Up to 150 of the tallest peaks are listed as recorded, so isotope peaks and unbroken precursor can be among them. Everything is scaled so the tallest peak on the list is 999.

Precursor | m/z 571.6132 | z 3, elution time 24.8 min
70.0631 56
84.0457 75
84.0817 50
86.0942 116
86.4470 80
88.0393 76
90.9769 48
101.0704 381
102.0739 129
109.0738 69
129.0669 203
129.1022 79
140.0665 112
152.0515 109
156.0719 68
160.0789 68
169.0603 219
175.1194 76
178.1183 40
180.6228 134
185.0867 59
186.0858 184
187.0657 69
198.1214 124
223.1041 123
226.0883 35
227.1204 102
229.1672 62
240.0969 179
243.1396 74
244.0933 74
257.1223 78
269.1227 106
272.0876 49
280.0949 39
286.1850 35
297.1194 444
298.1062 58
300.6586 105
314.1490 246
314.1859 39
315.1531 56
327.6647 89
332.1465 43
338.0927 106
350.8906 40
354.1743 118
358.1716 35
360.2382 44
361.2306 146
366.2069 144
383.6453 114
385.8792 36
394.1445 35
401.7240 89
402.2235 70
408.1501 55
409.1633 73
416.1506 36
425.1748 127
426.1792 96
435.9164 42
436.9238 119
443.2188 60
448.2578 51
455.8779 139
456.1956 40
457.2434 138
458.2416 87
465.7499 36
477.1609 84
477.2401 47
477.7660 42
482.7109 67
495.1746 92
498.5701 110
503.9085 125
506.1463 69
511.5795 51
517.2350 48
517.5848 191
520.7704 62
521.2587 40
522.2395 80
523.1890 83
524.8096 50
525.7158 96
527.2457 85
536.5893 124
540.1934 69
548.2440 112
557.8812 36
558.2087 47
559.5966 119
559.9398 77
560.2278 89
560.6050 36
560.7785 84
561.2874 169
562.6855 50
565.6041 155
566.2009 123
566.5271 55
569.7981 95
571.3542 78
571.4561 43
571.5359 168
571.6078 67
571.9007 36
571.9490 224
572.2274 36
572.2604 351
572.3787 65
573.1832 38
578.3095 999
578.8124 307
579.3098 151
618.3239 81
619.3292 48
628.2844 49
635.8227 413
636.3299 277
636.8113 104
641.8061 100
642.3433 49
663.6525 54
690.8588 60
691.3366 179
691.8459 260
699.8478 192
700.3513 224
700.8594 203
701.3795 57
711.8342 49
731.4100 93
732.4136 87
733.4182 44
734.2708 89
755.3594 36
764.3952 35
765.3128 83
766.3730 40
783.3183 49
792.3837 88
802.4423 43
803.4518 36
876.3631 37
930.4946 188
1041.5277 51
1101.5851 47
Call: EGQQDPQQAIEEGKR (very strong)
Formula: C69H113N23O28
Intensity explained: 45%
Bonds covered: 10 of 14
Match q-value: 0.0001
From protein: Phosphosulfolactate synthase (HFX_5167, I3R9U1)
Neutral mass: 1711.818 Da
Residues the ladder does not order: G2-Q3, P6-Q7, G13-K14
Assigned peaks:
175.1194 y1
360.2382 y3
180.6228 y3²⁺
618.3239 y5
731.4100 y6
366.2069 y6²⁺
802.4423 y7
401.7240 y7²⁺
930.4946 y8
465.7499 y8²⁺
578.3095 y10²⁺
635.8227 y11²⁺
699.8478 y12²⁺
792.3837 y14²⁺
558.2087 b5
783.3183 b7
286.1850 y2-NH3
300.6586 y5-H2O²⁺
457.2434 y8-NH3²⁺
1041.5277 y9-NH3
520.7704 y9-H2O²⁺
569.7981 y10-NH3²⁺
690.8588 y12-H2O²⁺
691.3366 y12-NH3²⁺
755.3594 y13-NH3²⁺
169.0603 b2-H2O
297.1194 b3-H2O
298.1062 b3-NH3
425.1748 b4-H2O
765.3128 b7-H2O
565.6041 prec-H2O³⁺
571.6078 prec³⁺
354.1743 int PQQ
70.0631 imm P
84.0457 imm E-H2O
84.0817 imm K-NH3
86.0942 imm L/I
88.0393 imm D
101.0704 imm Q
402.2235 y7²⁺ M+1
578.8124 y10²⁺ M+1
579.3098 y10²⁺ M+2
619.3292 y5 M+1
636.3299 y11²⁺ M+1
700.3513 y12²⁺ M+1
700.8594 y12²⁺ M+2
732.4136 y6 M+1
733.4182 y6 M+2
803.4518 y7 M+1

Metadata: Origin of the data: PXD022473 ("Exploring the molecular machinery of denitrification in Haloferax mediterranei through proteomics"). Material from Haloferax mediterranei ATCC 33500 was analysed. Sample details: strain: R-4 (ATCC 33500); material: membrane fraction (detergent micelles); genotype: wild type; treatment: anaerobic with 50 mM nitrate (denitrifying); time: 6 days anaerobic incubation; medium: 20% salt water with 0.5% yeast extract; extract: Triton X-100 solubilised membrane proteins; method: reversed-phase peptide LC, positive ESI QTOF, Auto MS/MS. Proteins were proteolysed with trypsin. Frag. method: CID.